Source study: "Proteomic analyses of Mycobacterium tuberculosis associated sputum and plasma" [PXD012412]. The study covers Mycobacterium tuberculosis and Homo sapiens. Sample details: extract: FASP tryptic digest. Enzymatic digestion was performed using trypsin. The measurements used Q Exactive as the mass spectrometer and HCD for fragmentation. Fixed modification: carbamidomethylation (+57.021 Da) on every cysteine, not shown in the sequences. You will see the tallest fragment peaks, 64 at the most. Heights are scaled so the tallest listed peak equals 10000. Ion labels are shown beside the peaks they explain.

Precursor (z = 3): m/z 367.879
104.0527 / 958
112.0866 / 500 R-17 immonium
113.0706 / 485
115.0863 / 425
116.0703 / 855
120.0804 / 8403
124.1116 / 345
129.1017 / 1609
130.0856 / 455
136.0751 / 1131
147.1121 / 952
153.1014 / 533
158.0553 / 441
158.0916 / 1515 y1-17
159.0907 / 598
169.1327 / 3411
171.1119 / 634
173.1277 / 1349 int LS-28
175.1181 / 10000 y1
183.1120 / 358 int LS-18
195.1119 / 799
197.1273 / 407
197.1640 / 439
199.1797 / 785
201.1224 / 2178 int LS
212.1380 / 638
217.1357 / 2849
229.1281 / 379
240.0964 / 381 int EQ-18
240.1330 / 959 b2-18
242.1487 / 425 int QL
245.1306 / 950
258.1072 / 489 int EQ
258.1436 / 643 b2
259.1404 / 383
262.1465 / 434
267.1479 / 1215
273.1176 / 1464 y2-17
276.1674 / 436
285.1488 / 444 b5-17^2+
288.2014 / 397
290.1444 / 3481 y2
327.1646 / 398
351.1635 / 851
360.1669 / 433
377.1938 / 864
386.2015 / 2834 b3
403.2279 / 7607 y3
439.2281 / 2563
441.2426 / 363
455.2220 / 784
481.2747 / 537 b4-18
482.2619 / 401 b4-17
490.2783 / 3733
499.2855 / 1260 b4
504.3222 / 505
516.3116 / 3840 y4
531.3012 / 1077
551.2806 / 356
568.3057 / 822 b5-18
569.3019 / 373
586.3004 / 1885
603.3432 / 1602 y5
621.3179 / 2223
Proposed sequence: KEQLSLLDR
Assignment confidence: 0.99
Theoretical neutral mass: 1100.6190 Da
Matched intensity: 47%
Cleavages seen: 7 of 8
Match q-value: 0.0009
From protein: Alpha-1-antichymotrypsin (SERPINA3, P01011)
Residues: 144-152
Neutral mass: 1100.615 Da
Cleavage: one end was not made by the enzyme
Stretches of unproven order: K1-E2